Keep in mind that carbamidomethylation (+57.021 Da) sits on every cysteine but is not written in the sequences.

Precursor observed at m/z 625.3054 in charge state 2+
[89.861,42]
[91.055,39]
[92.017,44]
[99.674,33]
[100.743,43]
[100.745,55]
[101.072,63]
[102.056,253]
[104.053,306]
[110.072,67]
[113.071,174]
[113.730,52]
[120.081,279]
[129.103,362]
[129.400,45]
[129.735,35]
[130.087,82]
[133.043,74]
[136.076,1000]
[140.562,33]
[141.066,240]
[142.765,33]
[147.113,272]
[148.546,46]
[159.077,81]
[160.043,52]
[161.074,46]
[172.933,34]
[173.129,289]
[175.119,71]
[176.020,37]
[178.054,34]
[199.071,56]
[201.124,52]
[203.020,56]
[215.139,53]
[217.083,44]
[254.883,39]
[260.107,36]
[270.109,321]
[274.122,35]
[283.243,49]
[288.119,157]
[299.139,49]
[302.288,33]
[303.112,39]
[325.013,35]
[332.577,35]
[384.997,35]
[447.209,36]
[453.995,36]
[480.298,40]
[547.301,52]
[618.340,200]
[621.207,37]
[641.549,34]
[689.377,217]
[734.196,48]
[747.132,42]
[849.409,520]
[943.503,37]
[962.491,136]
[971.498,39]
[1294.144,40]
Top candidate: ASELCAACVLR
How sure: very strong
Modifications: only the fixed ones | Molecular formula: C50H88N16O17S2 | Intensity explained: 34%
Labelled peaks: 102.06: imm(E); 133.04: imm(C(cam)); 141.07: b2-18; 159.08: b2; 175.12: y1; 270.11: b3-18; 288.12: b3; 303.11: int CAA; 547.30: y4; 618.34: y5; 689.38: y6; 849.41: y7; 962.49: y8

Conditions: Protease for the digest: trypsin. The measurements were made on Q Exactive.